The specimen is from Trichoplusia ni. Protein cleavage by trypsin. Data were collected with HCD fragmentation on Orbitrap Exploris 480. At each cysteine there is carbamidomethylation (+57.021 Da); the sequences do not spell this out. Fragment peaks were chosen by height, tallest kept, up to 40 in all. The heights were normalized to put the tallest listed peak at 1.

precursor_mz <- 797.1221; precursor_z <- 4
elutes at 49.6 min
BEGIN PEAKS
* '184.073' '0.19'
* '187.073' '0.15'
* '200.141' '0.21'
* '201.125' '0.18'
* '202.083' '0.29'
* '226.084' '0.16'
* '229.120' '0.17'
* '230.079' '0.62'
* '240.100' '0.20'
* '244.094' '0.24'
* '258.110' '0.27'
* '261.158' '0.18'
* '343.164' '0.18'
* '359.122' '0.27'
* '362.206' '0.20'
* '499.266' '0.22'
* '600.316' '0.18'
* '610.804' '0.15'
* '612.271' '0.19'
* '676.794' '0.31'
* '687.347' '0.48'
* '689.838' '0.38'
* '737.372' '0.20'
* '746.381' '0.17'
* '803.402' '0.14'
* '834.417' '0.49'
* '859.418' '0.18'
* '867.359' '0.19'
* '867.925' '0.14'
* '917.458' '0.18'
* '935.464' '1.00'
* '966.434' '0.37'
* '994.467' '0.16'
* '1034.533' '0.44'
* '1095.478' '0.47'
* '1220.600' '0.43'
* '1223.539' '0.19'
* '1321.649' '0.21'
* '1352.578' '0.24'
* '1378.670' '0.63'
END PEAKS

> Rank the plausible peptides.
{"NDEGVTHNVEQEVENLGTGEVTFSTHTNK": "99%"}

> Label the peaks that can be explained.
187.073 [EG internal], 201.125 [VT internal], 202.083 [a2], 226.084 [EN-18 internal], 229.120 [VE internal], 230.079 [b2], 240.100 [EQ-18 internal], 244.094 [EN internal], 258.110 [EQ internal], 261.158 [y2], 343.164 [NVE internal], 359.122 [b3], 362.206 [y3], 499.266 [y4], 600.316 [y5], 610.804 [y11(2+)], 612.271 [b11(2+)], 676.794 [b12(2+)], 687.347 [y6], 689.838 [y13(2+)], 737.372 [y14-18(2+)], 746.381 [y14(2+)], 803.402 [y15(2+)], 834.417 [y7], 859.418 [y16-17(2+)], 867.359 [b8], 867.925 [y16(2+)], 917.458 [y17(2+)], 935.464 [y8], 966.434 [b9], 1034.533 [y9], 1095.478 [b10], 1220.600 [y11], 1223.539 [b11], 1321.649 [y12], 1352.578 [b12], 1378.670 [y13]

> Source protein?
Protein 4.1 homolog isoform X1 (LOC113494423, A0A7E5VJS5), residues 2749 to 2777.

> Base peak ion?
m/z 935.464 corresponds to y8, i.e. the last 8 residues (TFSTHTNK), charge 1+.

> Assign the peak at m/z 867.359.
The ion at m/z 867.359 is b8, corresponding to the first 8 residues (NDEGVTHN), charge 1+.